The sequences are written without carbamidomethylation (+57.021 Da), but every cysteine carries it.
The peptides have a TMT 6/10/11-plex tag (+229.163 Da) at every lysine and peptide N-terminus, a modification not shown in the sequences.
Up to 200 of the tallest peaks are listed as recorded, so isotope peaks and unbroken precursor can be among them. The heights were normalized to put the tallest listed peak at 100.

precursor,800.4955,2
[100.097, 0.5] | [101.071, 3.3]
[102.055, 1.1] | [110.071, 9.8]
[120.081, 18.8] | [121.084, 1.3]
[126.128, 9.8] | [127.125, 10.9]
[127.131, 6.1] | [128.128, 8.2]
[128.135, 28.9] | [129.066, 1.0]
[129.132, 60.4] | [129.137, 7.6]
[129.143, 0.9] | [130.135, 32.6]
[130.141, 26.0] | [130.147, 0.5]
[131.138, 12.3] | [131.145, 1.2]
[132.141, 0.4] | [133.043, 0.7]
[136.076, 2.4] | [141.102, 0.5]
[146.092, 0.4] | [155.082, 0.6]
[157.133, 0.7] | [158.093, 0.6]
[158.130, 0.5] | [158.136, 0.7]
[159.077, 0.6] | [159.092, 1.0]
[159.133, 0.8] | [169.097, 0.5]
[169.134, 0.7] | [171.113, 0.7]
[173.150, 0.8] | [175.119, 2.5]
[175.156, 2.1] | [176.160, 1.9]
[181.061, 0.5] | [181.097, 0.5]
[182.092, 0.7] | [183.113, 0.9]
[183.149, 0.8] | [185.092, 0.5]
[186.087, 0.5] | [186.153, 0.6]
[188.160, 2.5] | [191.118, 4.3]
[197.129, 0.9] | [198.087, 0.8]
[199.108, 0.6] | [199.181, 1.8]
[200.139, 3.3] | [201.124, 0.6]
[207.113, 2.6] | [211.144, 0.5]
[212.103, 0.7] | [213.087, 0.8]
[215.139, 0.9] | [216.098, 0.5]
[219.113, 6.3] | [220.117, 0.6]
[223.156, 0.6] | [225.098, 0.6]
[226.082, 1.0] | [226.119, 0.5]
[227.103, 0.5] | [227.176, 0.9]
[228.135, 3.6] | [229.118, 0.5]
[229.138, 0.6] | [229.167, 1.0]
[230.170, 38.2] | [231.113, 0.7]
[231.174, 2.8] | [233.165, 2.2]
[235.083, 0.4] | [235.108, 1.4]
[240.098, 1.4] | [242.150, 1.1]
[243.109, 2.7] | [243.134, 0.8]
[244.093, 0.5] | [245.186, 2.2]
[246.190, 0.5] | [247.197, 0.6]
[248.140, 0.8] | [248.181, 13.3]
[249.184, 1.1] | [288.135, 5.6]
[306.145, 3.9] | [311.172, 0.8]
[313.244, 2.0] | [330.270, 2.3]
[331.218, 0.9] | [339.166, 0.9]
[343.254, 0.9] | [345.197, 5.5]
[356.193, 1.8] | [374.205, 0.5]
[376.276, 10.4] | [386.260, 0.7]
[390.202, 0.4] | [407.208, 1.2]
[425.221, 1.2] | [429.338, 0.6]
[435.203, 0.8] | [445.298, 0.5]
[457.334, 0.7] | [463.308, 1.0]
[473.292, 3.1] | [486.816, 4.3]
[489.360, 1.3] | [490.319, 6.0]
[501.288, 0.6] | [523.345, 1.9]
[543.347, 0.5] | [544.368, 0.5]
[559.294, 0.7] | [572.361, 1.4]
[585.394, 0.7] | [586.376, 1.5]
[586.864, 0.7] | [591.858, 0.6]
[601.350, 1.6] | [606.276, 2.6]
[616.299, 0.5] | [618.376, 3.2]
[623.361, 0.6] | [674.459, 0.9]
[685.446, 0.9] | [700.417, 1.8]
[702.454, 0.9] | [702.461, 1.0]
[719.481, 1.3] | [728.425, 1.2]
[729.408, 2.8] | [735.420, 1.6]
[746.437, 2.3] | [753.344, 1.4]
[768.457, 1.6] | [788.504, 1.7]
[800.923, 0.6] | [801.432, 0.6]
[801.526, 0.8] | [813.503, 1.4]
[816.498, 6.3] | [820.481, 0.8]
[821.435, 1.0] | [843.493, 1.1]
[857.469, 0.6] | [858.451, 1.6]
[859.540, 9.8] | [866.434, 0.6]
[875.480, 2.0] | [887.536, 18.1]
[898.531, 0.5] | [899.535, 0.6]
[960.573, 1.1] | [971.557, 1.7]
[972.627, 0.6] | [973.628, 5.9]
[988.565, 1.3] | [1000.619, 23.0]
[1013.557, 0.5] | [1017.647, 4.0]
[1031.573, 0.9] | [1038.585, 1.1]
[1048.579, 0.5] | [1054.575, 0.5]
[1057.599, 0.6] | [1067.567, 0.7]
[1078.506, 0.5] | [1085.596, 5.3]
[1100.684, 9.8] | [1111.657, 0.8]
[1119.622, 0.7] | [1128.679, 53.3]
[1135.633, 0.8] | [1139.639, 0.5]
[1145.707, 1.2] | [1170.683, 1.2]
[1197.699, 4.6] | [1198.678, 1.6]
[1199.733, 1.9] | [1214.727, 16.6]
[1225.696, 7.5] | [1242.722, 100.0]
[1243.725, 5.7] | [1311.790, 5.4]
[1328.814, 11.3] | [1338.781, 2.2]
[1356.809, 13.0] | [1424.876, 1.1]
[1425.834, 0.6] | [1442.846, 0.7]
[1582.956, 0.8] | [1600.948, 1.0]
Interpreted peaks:
245.186 y2
898.531 y8
345.197 b1
702.454 b2
816.498 b3
887.536 b4
1000.619 b5
1128.679 b6
1242.722 b7
227.176 y2-H2O
1111.657 b6-NH3
1225.696 b7-NH3
1338.781 b8-NH3
674.459 a2
788.504 a3
859.540 a4
972.627 a5
1100.684 a6
1214.727 a7
158.093 internal-NA-CO
186.087 internal-NA
200.139 internal-NI-CO
228.135 internal-NI
242.150 internal-LQ
243.109 internal-QN
356.193 internal-LQN
543.347 internal-KNA
101.071 immonium Q
230.170 intact tag
126.128 reporter
127.125 reporter
127.131 reporter
128.128 reporter
128.135 reporter
129.132 reporter
129.137 reporter
129.143 reporter
130.135 reporter
130.141 reporter
130.147 reporter
131.138 reporter
131.145 reporter
132.141 reporter iso1
229.138 internal-NI iso1
231.174 intact tag iso1
246.190 y2 iso1
1243.725 b7 iso1
Sequences that fit:
- DKNALQNIIL (almost certain)
Modifications: only the fixed ones | Calculated mass: 1598.9761 Da | Error: +0.2 ppm | Intensity explained: 66% | Bond coverage: 8 of 9 | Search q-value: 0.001 | Protein's organism: Homo sapiens | Observed mass: 1598.976 Da | Stretches of unproven order: none

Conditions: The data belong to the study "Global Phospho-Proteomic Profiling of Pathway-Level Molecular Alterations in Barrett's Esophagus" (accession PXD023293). Sample source (organism): Homo sapiens. Experimental condition: material: esophageal biopsy; multiplexed: Barrett's esophagus, paired adjacent normal and non-Barrett's control biopsies. Protease: trypsin. Data acquired on Q Exactive HF-X. Fragment peaks have been charge-reduced to 1+ wherever their charge could be determined.